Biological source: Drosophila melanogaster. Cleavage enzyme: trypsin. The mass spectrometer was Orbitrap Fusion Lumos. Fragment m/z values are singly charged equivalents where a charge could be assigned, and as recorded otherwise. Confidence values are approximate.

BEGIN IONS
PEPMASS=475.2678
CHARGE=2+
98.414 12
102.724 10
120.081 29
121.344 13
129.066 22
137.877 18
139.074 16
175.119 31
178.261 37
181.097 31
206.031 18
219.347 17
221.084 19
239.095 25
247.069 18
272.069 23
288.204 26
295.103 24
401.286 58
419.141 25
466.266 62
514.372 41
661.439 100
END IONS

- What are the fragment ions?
  y1	175.119
y2	288.204
y3	401.286
y4	514.372
y5	661.439
b2-NH3	272.069
b3-NH3	419.141
precursor-H2O(2+)	466.266
F immonium	120.081

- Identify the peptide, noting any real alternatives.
  * QC(cam)FLILR (99%)

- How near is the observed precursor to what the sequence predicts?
  Calc. m/z 475.2680, error -0.5 ppm.

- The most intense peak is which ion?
  m/z 661.439 is y5: the last 5 residues (FLILR), charge 1+.

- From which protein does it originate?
  Aspartate--tRNA ligase, cytoplasmic (AspRS, Q9XYM1), residues 104 to 110.